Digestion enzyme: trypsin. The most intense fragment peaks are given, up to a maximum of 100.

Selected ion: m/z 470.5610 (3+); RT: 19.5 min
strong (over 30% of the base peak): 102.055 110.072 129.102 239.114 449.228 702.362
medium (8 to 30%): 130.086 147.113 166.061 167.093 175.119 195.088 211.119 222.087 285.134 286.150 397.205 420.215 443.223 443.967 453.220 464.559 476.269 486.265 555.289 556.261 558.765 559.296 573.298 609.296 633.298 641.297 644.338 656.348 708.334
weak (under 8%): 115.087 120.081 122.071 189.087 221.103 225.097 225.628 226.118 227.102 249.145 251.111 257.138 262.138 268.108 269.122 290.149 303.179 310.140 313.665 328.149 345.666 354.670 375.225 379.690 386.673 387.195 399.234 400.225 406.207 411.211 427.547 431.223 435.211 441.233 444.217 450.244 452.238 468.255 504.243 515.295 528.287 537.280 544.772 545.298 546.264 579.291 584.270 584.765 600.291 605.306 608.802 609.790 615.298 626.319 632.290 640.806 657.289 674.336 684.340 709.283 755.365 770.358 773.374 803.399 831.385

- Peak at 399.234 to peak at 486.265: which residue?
  That is a gap of 87.031, so it matches serine (S) (residue mass 87.032).

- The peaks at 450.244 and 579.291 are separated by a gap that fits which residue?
  The distance between the peaks is 129.047, which fits the residue mass of glutamate (E), 129.043.

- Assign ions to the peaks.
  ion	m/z
y1 +K	147.113
y3 +RM(+15.99)	450.244
y3^2	225.628
y4 +E	579.291
y4^2	290.149
y5 +E	708.334
y5^2	354.670
y10^3	427.547
b2 +ER	286.150
b3 +I	399.234
b4 +S	486.265
b5 +S	573.298
b7 +EE	831.385
b9^2 +ER	558.765
b10^2 +M(+15.99)	632.290
y1-H2O	129.102
y1-NH3	130.086
y4-CH4SO	515.295
y5-CH4SO	644.338
y5-H2O^2	345.666
y6-CH4SO	773.374
b2-NH3	269.122
b4-H2O	468.255
b5-H2O	555.289
a1	102.055
p-CH4SO^3	449.228
p-H2O^3	464.559

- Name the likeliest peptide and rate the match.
  ERISSEEERM(+15.99)K
Estimated confidence: firm, 99%